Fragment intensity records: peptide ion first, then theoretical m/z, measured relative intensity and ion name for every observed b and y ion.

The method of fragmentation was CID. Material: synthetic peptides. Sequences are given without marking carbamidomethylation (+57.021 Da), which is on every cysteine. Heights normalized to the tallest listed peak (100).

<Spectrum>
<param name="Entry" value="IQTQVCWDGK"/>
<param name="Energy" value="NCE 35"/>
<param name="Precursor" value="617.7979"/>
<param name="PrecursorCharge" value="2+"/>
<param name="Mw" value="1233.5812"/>
<peaks>
  <pt mass="1121.504" h="0.8" label="y9"/>
  <pt mass="1088.483" h="0.5" label="b9"/>
  <pt mass="1031.462" h="9.9" label="b8"/>
  <pt mass="993.446" h="100.0" label="y8"/>
  <pt mass="916.435" h="8.4" label="b7"/>
  <pt mass="892.398" h="13.2" label="y7"/>
  <pt mass="764.340" h="18.3" label="y6"/>
  <pt mass="730.355" h="4.2" label="b6"/>
  <pt mass="665.271" h="28.2" label="y5"/>
  <pt mass="570.325" h="11.1" label="b5"/>
  <pt mass="561.256" h="8.5" label="y9^2+"/>
  <pt mass="505.241" h="9.8" label="y4"/>
  <pt mass="497.227" h="4.1" label="y8^2+"/>
  <pt mass="471.256" h="5.5" label="b4"/>
  <pt mass="446.703" h="0.4" label="y7^2+"/>
  <pt mass="382.673" h="0.1" label="y6^2+"/>
  <pt mass="343.198" h="4.7" label="b3"/>
  <pt mass="333.139" h="0.7" label="y5^2+"/>
  <pt mass="319.161" h="11.2" label="y3"/>
  <pt mass="242.150" h="23.9" label="b2"/>
  <pt mass="204.134" h="4.5" label="y2"/>
</peaks>
</Spectrum>

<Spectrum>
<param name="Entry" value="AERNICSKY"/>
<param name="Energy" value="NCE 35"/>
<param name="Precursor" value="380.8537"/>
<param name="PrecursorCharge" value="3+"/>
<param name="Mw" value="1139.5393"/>
<peaks>
  <pt mass="831.378" h="1.3" label="b7"/>
  <pt mass="784.366" h="0.1" label="y6"/>
  <pt mass="744.346" h="0.9" label="b6"/>
  <pt mass="670.323" h="0.5" label="y5"/>
  <pt mass="584.315" h="9.4" label="b5"/>
  <pt mass="557.239" h="49.7" label="y4"/>
  <pt mass="535.258" h="19.3" label="y8^2+"/>
  <pt mass="480.240" h="6.9" label="b8^2+"/>
  <pt mass="471.231" h="71.3" label="b4"/>
  <pt mass="470.737" h="71.3" label="y7^2+"/>
  <pt mass="416.193" h="0.6" label="b7^2+"/>
  <pt mass="397.208" h="30.8" label="y3"/>
  <pt mass="392.687" h="0.3" label="y6^2+"/>
  <pt mass="372.677" h="13.2" label="b6^2+"/>
  <pt mass="357.188" h="2.3" label="b3"/>
  <pt mass="335.665" h="17.0" label="y5^2+"/>
  <pt mass="310.176" h="2.3" label="y2"/>
  <pt mass="292.661" h="16.4" label="b5^2+"/>
  <pt mass="279.123" h="100.0" label="y4^2+"/>
  <pt mass="236.119" h="1.6" label="b4^2+"/>
  <pt mass="201.087" h="7.7" label="b2"/>
  <pt mass="199.108" h="0.2" label="y3^2+"/>
  <pt mass="182.081" h="6.4" label="y1"/>
  <pt mass="179.098" h="0.5" label="b3^2+"/>
  <pt mass="155.592" h="0.4" label="y2^2+"/>
</peaks>
</Spectrum>

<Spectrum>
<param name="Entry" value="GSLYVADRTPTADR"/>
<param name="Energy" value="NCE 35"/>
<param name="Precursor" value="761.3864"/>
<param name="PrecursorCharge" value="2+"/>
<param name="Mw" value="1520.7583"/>
<peaks>
  <pt mass="1347.654" h="100.0" label="b13"/>
  <pt mass="1264.628" h="0.1" label="y11"/>
  <pt mass="1232.627" h="5.4" label="b12"/>
  <pt mass="1161.590" h="5.3" label="b11"/>
  <pt mass="1101.565" h="0.6" label="y10"/>
  <pt mass="1060.542" h="0.6" label="b10"/>
  <pt mass="1002.496" h="0.7" label="y9"/>
  <pt mass="963.489" h="15.0" label="b9"/>
  <pt mass="931.459" h="0.6" label="y8"/>
  <pt mass="862.442" h="14.7" label="b8"/>
  <pt mass="816.432" h="18.7" label="y7"/>
  <pt mass="732.876" h="1.4" label="y13^2+"/>
  <pt mass="706.341" h="11.8" label="b7"/>
  <pt mass="689.360" h="7.8" label="y12^2+"/>
  <pt mass="674.331" h="0.1" label="b13^2+"/>
  <pt mass="660.331" h="27.1" label="y6"/>
  <pt mass="632.818" h="5.0" label="y11^2+"/>
  <pt mass="591.314" h="2.7" label="b6"/>
  <pt mass="581.299" h="1.2" label="b11^2+"/>
  <pt mass="559.283" h="27.1" label="y5"/>
  <pt mass="551.286" h="2.6" label="y10^2+"/>
  <pt mass="520.277" h="5.3" label="b5"/>
  <pt mass="501.752" h="0.5" label="y9^2+"/>
  <pt mass="482.248" h="0.4" label="b9^2+"/>
  <pt mass="466.233" h="1.9" label="y8^2+"/>
  <pt mass="462.231" h="1.8" label="y4"/>
  <pt mass="431.725" h="0.2" label="b8^2+"/>
  <pt mass="421.208" h="6.3" label="b4"/>
  <pt mass="408.720" h="92.3" label="y7^2+"/>
  <pt mass="361.183" h="2.1" label="y3"/>
  <pt mass="290.146" h="2.3" label="y2"/>
  <pt mass="258.145" h="3.1" label="b3"/>
</peaks>
</Spectrum>

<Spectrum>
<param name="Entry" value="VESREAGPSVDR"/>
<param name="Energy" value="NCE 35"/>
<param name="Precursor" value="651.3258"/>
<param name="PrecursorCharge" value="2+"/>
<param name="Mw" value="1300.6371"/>
<peaks>
  <pt mass="1127.533" h="21.7" label="b11"/>
  <pt mass="1073.533" h="0.1" label="y10"/>
  <pt mass="1012.506" h="2.4" label="b10"/>
  <pt mass="986.501" h="0.1" label="y9"/>
  <pt mass="913.437" h="1.5" label="b9"/>
  <pt mass="830.400" h="6.7" label="y8"/>
  <pt mass="826.405" h="0.3" label="b8"/>
  <pt mass="729.353" h="2.5" label="b7"/>
  <pt mass="701.358" h="8.0" label="y7"/>
  <pt mass="672.331" h="1.8" label="b6"/>
  <pt mass="630.321" h="7.8" label="y6"/>
  <pt mass="601.294" h="3.8" label="b5"/>
  <pt mass="573.299" h="4.6" label="y5"/>
  <pt mass="564.270" h="0.2" label="b11^2+"/>
  <pt mass="537.270" h="100.0" label="y10^2+"/>
  <pt mass="506.757" h="0.1" label="b10^2+"/>
  <pt mass="493.754" h="0.9" label="y9^2+"/>
  <pt mass="476.246" h="0.6" label="y4"/>
  <pt mass="472.251" h="2.0" label="b4"/>
  <pt mass="457.222" h="0.2" label="b9^2+"/>
  <pt mass="415.704" h="0.1" label="y8^2+"/>
  <pt mass="413.706" h="0.1" label="b8^2+"/>
  <pt mass="389.214" h="0.5" label="y3"/>
  <pt mass="365.180" h="0.1" label="b7^2+"/>
  <pt mass="351.182" h="0.1" label="y7^2+"/>
  <pt mass="316.150" h="0.2" label="b3"/>
  <pt mass="290.146" h="0.7" label="y2"/>
  <pt mass="229.118" h="0.8" label="b2"/>
  <pt mass="175.119" h="0.1" label="y1"/>
</peaks>
</Spectrum>

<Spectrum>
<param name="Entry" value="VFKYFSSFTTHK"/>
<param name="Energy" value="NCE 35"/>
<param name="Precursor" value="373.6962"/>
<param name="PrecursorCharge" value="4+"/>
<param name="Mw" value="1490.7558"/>
<peaks>
  <pt mass="954.468" h="0.1" label="y8"/>
  <pt mass="859.435" h="0.4" label="b7"/>
  <pt mass="807.400" h="0.4" label="y7"/>
  <pt mass="772.403" h="0.1" label="b6"/>
  <pt mass="720.367" h="0.6" label="y6"/>
  <pt mass="685.371" h="0.2" label="b5"/>
  <pt mass="673.332" h="0.4" label="b11^2+"/>
  <pt mass="633.336" h="2.0" label="y5"/>
  <pt mass="623.317" h="1.3" label="y10^2+"/>
  <pt mass="559.269" h="8.3" label="y9^2+"/>
  <pt mass="554.279" h="0.1" label="b9^2+"/>
  <pt mass="538.302" h="0.4" label="b4"/>
  <pt mass="503.755" h="2.4" label="b8^2+"/>
  <pt mass="486.267" h="6.4" label="y4"/>
  <pt mass="477.738" h="2.3" label="y8^2+"/>
  <pt mass="464.903" h="100.0" label="y11^3+"/>
  <pt mass="449.224" h="1.0" label="b11^3+"/>
  <pt mass="430.221" h="4.5" label="b7^2+"/>
  <pt mass="415.880" h="12.9" label="y10^3+"/>
  <pt mass="404.203" h="7.7" label="y7^2+"/>
  <pt mass="385.219" h="2.9" label="y3"/>
  <pt mass="360.687" h="4.5" label="y6^2+"/>
  <pt mass="343.189" h="1.4" label="b5^2+"/>
  <pt mass="318.828" h="0.3" label="y8^3+"/>
  <pt mass="317.171" h="2.3" label="y5^2+"/>
  <pt mass="284.172" h="1.0" label="y2"/>
  <pt mass="269.805" h="0.6" label="y7^3+"/>
  <pt mass="269.655" h="0.6" label="b4^2+"/>
  <pt mass="247.144" h="1.8" label="b2"/>
  <pt mass="243.637" h="1.3" label="y4^2+"/>
  <pt mass="193.113" h="0.2" label="y3^2+"/>
  <pt mass="188.123" h="0.1" label="b3^2+"/>
  <pt mass="147.113" h="2.9" label="y1"/>
  <pt mass="142.589" h="0.4" label="y2^2+"/>
  <pt mass="129.078" h="3.1" label="y3^3+"/>
</peaks>
</Spectrum>

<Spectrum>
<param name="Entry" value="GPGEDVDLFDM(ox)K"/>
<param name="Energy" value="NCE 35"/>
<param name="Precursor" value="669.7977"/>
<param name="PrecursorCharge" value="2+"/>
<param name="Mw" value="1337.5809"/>
<peaks>
  <pt mass="1192.483" h="3.6" label="b11"/>
  <pt mass="1184.514" h="25.1" label="y10"/>
  <pt mass="1127.493" h="7.4" label="y9"/>
  <pt mass="1045.447" h="68.8" label="b10"/>
  <pt mass="998.450" h="76.4" label="y8"/>
  <pt mass="930.420" h="22.7" label="b9"/>
  <pt mass="883.423" h="60.1" label="y7"/>
  <pt mass="784.355" h="100.0" label="y6"/>
  <pt mass="783.352" h="24.7" label="b8"/>
  <pt mass="641.287" h="18.7" label="y11^2+"/>
  <pt mass="592.761" h="3.1" label="y10^2+"/>
  <pt mass="564.250" h="0.5" label="y9^2+"/>
  <pt mass="556.244" h="62.1" label="y4"/>
  <pt mass="555.241" h="25.6" label="b6"/>
  <pt mass="456.173" h="27.1" label="b5"/>
  <pt mass="442.215" h="0.3" label="y7^2+"/>
  <pt mass="409.175" h="41.4" label="y3"/>
  <pt mass="341.146" h="25.2" label="b4"/>
  <pt mass="294.148" h="55.6" label="y2"/>
  <pt mass="212.103" h="6.3" label="b3"/>
</peaks>
</Spectrum>

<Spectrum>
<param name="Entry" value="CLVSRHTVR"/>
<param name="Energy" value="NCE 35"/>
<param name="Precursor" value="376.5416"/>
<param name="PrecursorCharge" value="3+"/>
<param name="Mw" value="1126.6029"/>
<peaks>
  <pt mass="755.427" h="0.1" label="y6"/>
  <pt mass="753.382" h="0.1" label="b6"/>
  <pt mass="668.395" h="0.1" label="y5"/>
  <pt mass="616.324" h="0.5" label="b5"/>
  <pt mass="512.294" h="2.6" label="y4"/>
  <pt mass="484.293" h="8.2" label="y8^2+"/>
  <pt mass="477.253" h="0.9" label="b8^2+"/>
  <pt mass="427.751" h="100.0" label="y7^2+"/>
  <pt mass="427.719" h="100.0" label="b7^2+"/>
  <pt mass="378.217" h="0.4" label="y6^2+"/>
  <pt mass="377.195" h="0.1" label="b6^2+"/>
  <pt mass="375.235" h="0.1" label="y3"/>
  <pt mass="373.190" h="0.5" label="b3"/>
  <pt mass="334.701" h="2.0" label="y5^2+"/>
  <pt mass="308.665" h="1.3" label="b5^2+"/>
  <pt mass="274.187" h="9.3" label="y2"/>
  <pt mass="274.122" h="9.3" label="b2"/>
  <pt mass="256.651" h="1.1" label="y4^2+"/>
  <pt mass="188.121" h="0.1" label="y3^2+"/>
  <pt mass="175.119" h="3.4" label="y1"/>
</peaks>
</Spectrum>

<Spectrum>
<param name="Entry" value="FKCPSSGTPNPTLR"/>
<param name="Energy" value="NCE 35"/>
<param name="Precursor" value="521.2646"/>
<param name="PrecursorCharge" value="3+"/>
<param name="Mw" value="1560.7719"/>
<peaks>
  <pt mass="1076.483" h="1.1" label="b10"/>
  <pt mass="962.440" h="0.1" label="b9"/>
  <pt mass="942.500" h="0.5" label="y9"/>
  <pt mass="865.387" h="47.1" label="b8"/>
  <pt mass="855.468" h="1.2" label="y8"/>
  <pt mass="798.447" h="2.1" label="y7"/>
  <pt mass="764.340" h="3.9" label="b7"/>
  <pt mass="707.318" h="4.3" label="b6"/>
  <pt mass="697.399" h="51.2" label="y6"/>
  <pt mass="694.337" h="0.8" label="b13^2+"/>
  <pt mass="643.812" h="16.3" label="y12^2+"/>
  <pt mass="620.286" h="3.1" label="b5"/>
  <pt mass="600.346" h="17.0" label="y5"/>
  <pt mass="587.271" h="0.7" label="b11^2+"/>
  <pt mass="563.796" h="5.3" label="y11^2+"/>
  <pt mass="538.745" h="8.9" label="b10^2+"/>
  <pt mass="533.254" h="0.5" label="b4"/>
  <pt mass="515.270" h="36.5" label="y10^2+"/>
  <pt mass="486.303" h="54.5" label="y4"/>
  <pt mass="481.724" h="2.7" label="b9^2+"/>
  <pt mass="471.754" h="1.2" label="y9^2+"/>
  <pt mass="436.201" h="9.9" label="b3"/>
  <pt mass="433.197" h="43.2" label="b8^2+"/>
  <pt mass="428.238" h="1.7" label="y8^2+"/>
  <pt mass="399.727" h="3.6" label="y7^2+"/>
  <pt mass="389.251" h="2.2" label="y3"/>
  <pt mass="382.673" h="1.4" label="b7^2+"/>
  <pt mass="354.163" h="1.3" label="b6^2+"/>
  <pt mass="349.203" h="100.0" label="y6^2+"/>
  <pt mass="310.647" h="1.1" label="b5^2+"/>
  <pt mass="300.677" h="0.5" label="y5^2+"/>
  <pt mass="288.203" h="2.0" label="y2"/>
  <pt mass="276.171" h="16.4" label="b2"/>
  <pt mass="267.131" h="0.1" label="b4^2+"/>
  <pt mass="243.655" h="9.1" label="y4^2+"/>
  <pt mass="218.604" h="0.4" label="b3^2+"/>
  <pt mass="195.129" h="0.4" label="y3^2+"/>
  <pt mass="175.119" h="1.2" label="y1"/>
</peaks>
</Spectrum>

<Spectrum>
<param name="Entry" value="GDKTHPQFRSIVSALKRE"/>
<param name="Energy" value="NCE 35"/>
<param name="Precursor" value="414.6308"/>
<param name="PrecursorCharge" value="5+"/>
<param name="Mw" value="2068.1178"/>
<peaks>
  <pt mass="1002.594" h="0.1" label="y9"/>
  <pt mass="915.562" h="0.3" label="y8"/>
  <pt mass="884.995" h="0.1" label="y15^2+"/>
  <pt mass="834.471" h="0.1" label="y14^2+"/>
  <pt mass="819.442" h="0.2" label="b15^2+"/>
  <pt mass="802.478" h="0.9" label="y7"/>
  <pt mass="765.941" h="3.4" label="y13^2+"/>
  <pt mass="762.900" h="1.7" label="b14^2+"/>
  <pt mass="727.381" h="2.3" label="b13^2+"/>
  <pt mass="717.415" h="1.9" label="y12^2+"/>
  <pt mass="703.410" h="4.1" label="y6"/>
  <pt mass="671.373" h="0.3" label="y17^3+"/>
  <pt mass="653.385" h="1.5" label="y11^2+"/>
  <pt mass="641.362" h="0.3" label="b17^3+"/>
  <pt mass="636.310" h="0.3" label="b6"/>
  <pt mass="634.331" h="2.2" label="b11^2+"/>
  <pt mass="633.030" h="1.4" label="y16^3+"/>
  <pt mass="616.378" h="2.6" label="y5"/>
  <pt mass="590.332" h="3.7" label="y15^3+"/>
  <pt mass="589.328" h="0.8" label="b16^3+"/>
  <pt mass="579.851" h="0.6" label="y10^2+"/>
  <pt mass="546.630" h="2.5" label="b15^3+"/>
  <pt mass="545.341" h="4.4" label="y4"/>
  <pt mass="539.257" h="20.2" label="b5"/>
  <pt mass="510.963" h="100.0" label="y13^3+"/>
  <pt mass="508.935" h="9.8" label="b14^3+"/>
  <pt mass="501.801" h="3.9" label="y9^2+"/>
  <pt mass="458.285" h="3.5" label="y8^2+"/>
  <pt mass="435.926" h="13.4" label="y11^3+"/>
  <pt mass="432.257" h="12.9" label="y3"/>
  <pt mass="423.223" h="0.7" label="b11^3+"/>
  <pt mass="402.198" h="14.7" label="b4"/>
  <pt mass="401.743" h="4.7" label="y7^2+"/>
  <pt mass="385.528" h="9.4" label="b10^3+"/>
  <pt mass="382.688" h="2.2" label="b7^2+"/>
  <pt mass="356.518" h="3.5" label="b9^3+"/>
  <pt mass="352.208" h="4.1" label="y6^2+"/>
  <pt mass="308.692" h="2.3" label="y5^2+"/>
  <pt mass="304.484" h="4.0" label="b8^3+"/>
  <pt mass="304.162" h="4.0" label="y2"/>
  <pt mass="301.151" h="2.2" label="b3"/>
  <pt mass="273.174" h="3.7" label="y4^2+"/>
  <pt mass="270.132" h="9.8" label="b5^2+"/>
  <pt mass="268.164" h="2.1" label="y7^3+"/>
  <pt mass="255.461" h="0.6" label="b7^3+"/>
  <pt mass="235.141" h="1.6" label="y6^3+"/>
  <pt mass="216.632" h="2.4" label="y3^2+"/>
  <pt mass="206.131" h="0.1" label="y5^3+"/>
  <pt mass="182.452" h="0.2" label="y4^3+"/>
  <pt mass="173.056" h="2.7" label="b2"/>
  <pt mass="151.079" h="0.2" label="b3^2+"/>
  <pt mass="148.060" h="3.1" label="y1"/>
  <pt mass="144.757" h="0.8" label="y3^3+"/>
</peaks>
</Spectrum>

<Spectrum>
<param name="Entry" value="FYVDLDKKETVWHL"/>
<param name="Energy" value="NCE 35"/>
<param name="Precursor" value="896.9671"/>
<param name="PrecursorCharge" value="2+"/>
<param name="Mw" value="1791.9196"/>
<peaks>
  <pt mass="1645.858" h="0.7" label="y13"/>
  <pt mass="1524.773" h="21.8" label="b12"/>
  <pt mass="1482.795" h="3.6" label="y12"/>
  <pt mass="1383.727" h="4.5" label="y11"/>
  <pt mass="1338.694" h="22.4" label="b11"/>
  <pt mass="1268.700" h="9.7" label="y10"/>
  <pt mass="1239.626" h="4.8" label="b10"/>
  <pt mass="1155.616" h="13.3" label="y9"/>
  <pt mass="1138.578" h="10.4" label="b9"/>
  <pt mass="1040.589" h="28.4" label="y8"/>
  <pt mass="1009.535" h="7.9" label="b8"/>
  <pt mass="912.494" h="9.5" label="y7"/>
  <pt mass="881.440" h="8.8" label="b7"/>
  <pt mass="831.420" h="100.0" label="b13^2+"/>
  <pt mass="823.433" h="10.1" label="y13^2+"/>
  <pt mass="784.399" h="38.1" label="y6"/>
  <pt mass="753.345" h="13.7" label="b6"/>
  <pt mass="741.901" h="15.5" label="y12^2+"/>
  <pt mass="692.367" h="13.4" label="y11^2+"/>
  <pt mass="655.356" h="9.3" label="y5"/>
  <pt mass="638.318" h="7.9" label="b5"/>
  <pt mass="634.854" h="5.6" label="y10^2+"/>
  <pt mass="620.316" h="1.8" label="b10^2+"/>
  <pt mass="578.311" h="1.8" label="y9^2+"/>
  <pt mass="554.309" h="6.3" label="y4"/>
  <pt mass="525.234" h="10.4" label="b4"/>
  <pt mass="505.271" h="1.1" label="b8^2+"/>
  <pt mass="455.240" h="14.0" label="y3"/>
  <pt mass="441.224" h="3.2" label="b7^2+"/>
  <pt mass="410.207" h="6.5" label="b3"/>
  <pt mass="311.139" h="10.1" label="b2"/>
  <pt mass="269.161" h="6.4" label="y2"/>
</peaks>
</Spectrum>

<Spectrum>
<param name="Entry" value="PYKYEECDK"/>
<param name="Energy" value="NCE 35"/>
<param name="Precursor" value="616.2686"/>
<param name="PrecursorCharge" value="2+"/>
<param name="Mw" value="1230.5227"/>
<peaks>
  <pt mass="1134.477" h="11.7" label="y8"/>
  <pt mass="1085.424" h="16.8" label="b8"/>
  <pt mass="971.414" h="72.0" label="y7"/>
  <pt mass="970.398" h="3.3" label="b7"/>
  <pt mass="843.319" h="100.0" label="y6"/>
  <pt mass="810.367" h="12.0" label="b6"/>
  <pt mass="681.324" h="13.6" label="b5"/>
  <pt mass="680.256" h="25.3" label="y5"/>
  <pt mass="567.742" h="35.4" label="y8^2+"/>
  <pt mass="552.282" h="20.8" label="b4"/>
  <pt mass="551.213" h="16.6" label="y4"/>
  <pt mass="543.216" h="6.3" label="b8^2+"/>
  <pt mass="486.211" h="29.9" label="y7^2+"/>
  <pt mass="485.702" h="0.3" label="b7^2+"/>
  <pt mass="422.170" h="18.0" label="y3"/>
  <pt mass="422.163" h="18.0" label="y6^2+"/>
  <pt mass="389.218" h="13.5" label="b3"/>
  <pt mass="341.166" h="0.1" label="b5^2+"/>
  <pt mass="340.631" h="0.1" label="y5^2+"/>
  <pt mass="276.110" h="1.1" label="y4^2+"/>
  <pt mass="262.140" h="4.2" label="y2"/>
  <pt mass="261.123" h="17.8" label="b2"/>
</peaks>
</Spectrum>

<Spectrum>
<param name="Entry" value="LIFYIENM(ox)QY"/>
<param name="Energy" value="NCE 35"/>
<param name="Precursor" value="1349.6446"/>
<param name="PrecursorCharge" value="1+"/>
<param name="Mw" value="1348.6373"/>
<peaks>
  <pt mass="1236.561" h="0.2" label="y9"/>
  <pt mass="1168.571" h="100.0" label="b9"/>
  <pt mass="1123.476" h="59.3" label="y8"/>
  <pt mass="1040.512" h="82.7" label="b8"/>
  <pt mass="976.408" h="50.1" label="y7"/>
  <pt mass="893.477" h="24.2" label="b7"/>
  <pt mass="813.345" h="28.1" label="y6"/>
  <pt mass="779.434" h="23.7" label="b6"/>
  <pt mass="700.261" h="15.7" label="y5"/>
  <pt mass="650.391" h="21.0" label="b5"/>
  <pt mass="571.218" h="26.0" label="y4"/>
  <pt mass="537.307" h="13.9" label="b4"/>
  <pt mass="457.175" h="5.3" label="y3"/>
</peaks>
</Spectrum>